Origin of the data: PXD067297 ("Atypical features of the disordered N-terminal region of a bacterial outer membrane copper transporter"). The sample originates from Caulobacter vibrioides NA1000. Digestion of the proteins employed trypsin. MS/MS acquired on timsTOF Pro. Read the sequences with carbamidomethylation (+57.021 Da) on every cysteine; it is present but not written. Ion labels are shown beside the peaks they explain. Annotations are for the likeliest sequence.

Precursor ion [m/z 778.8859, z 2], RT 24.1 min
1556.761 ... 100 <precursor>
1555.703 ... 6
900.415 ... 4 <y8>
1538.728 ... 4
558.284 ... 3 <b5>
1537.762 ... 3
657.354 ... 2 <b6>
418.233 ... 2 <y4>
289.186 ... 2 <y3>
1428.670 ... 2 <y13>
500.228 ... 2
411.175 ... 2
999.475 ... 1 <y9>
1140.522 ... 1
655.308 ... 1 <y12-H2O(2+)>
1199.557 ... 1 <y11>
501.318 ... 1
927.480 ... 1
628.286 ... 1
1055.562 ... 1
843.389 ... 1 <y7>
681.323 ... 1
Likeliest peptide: KTQEAVGYFDEAAK
Assignment confidence: good
Modified residues: none
Formula: C69H105N17O24
Mass error: +3.5 ppm
Intensity explained: 84%
Organism: Caulobacter vibrioides
Residues whose order the peaks leave open: T2-Q3, E4-A5, Y8-D10, A12-K14